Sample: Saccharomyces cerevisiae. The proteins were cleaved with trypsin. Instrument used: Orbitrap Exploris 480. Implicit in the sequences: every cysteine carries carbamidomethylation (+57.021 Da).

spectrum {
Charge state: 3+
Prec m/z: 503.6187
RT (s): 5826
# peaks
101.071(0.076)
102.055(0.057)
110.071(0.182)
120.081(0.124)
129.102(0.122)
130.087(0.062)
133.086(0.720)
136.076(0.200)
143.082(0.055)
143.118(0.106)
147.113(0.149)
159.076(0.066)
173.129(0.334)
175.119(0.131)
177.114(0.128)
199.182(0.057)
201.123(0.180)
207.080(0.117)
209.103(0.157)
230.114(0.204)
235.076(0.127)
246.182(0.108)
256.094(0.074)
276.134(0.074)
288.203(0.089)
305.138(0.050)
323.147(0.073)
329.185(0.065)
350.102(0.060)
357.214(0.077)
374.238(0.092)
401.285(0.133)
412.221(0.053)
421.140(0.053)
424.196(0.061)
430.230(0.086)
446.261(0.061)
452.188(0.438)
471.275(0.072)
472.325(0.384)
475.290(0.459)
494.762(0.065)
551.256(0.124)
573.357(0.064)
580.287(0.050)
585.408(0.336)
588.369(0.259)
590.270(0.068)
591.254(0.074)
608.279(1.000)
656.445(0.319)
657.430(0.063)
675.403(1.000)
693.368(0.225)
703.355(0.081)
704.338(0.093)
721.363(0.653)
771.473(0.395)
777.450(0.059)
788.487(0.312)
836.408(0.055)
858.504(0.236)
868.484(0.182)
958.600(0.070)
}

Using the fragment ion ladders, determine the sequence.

Charge 3+ and m/z 503.6187 put the neutral mass of the precursor at 1507.834 Da.

We read the y series from the C-terminus, starting from water plus a proton (19.018):
y1 147.113: +128.095 = K
y2 246.182: +99.069 = V
y3 374.238: +128.056 = Q
y4 475.290: +101.052 = T
y5 588.369: +113.079 = L/I
y6 675.403: +87.034 = S
y7 788.487: +113.084 = L/I
y9 958.600: +170.113 = a gap consistent with A + V, or G + L/I
The last y ion falls 550.24 short of MH+, which corresponds to an open gap

The b ladder begins at 1.007 (a proton) and is read from the N-terminus:
b2 209.103: +208.096 = a gap consistent with A + H
b3 323.147: +114.044 = N
b4 452.188: +129.041 = E
b5 551.256: +99.068 = V
b6 608.279: +57.023 = G
b7 721.363: +113.084 = L/I

What the steps support is <gap 208.096>NEVGLLSLTQVK; they leave the rest open. L is written for L/I.

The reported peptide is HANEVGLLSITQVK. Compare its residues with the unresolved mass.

HA weighs 208.096, for the gap of 208.096.
Whole peptide: calculated 1507.836 Da, measured 1507.834.

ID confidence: 99%
Peak labels:
101.071 imm. Q
102.055 imm. E
110.071 imm. H
129.102 y1-H2O
130.087 y1-NH3
147.113 y1
173.129 internal-LS-CO
201.123 internal-LS
209.103 b2
230.114 internal-TQ
246.182 y2
276.134 b5++
305.138 b3-H2O
323.147 b3
357.214 y3-NH3
374.238 y3
424.196 a4
430.230 internal-SITQ
452.188 b4
475.290 y4
551.256 b5
580.287 a6
588.369 y5
590.270 b6-H2O
591.254 b6-NH3
608.279 b6
675.403 y6
693.368 a7
703.355 b7-H2O
704.338 b7-NH3
721.363 b7
788.487 y7
958.600 y9
Likely also present: M(ox)SDALALLR/2 at m/z 503.27, with y1 175.119, b2 235.076, y2 288.203, b3 350.102, y3 401.285, b4 421.140, y4 472.325, y5 585.408, y6 656.445, y7 771.473, y8 858.504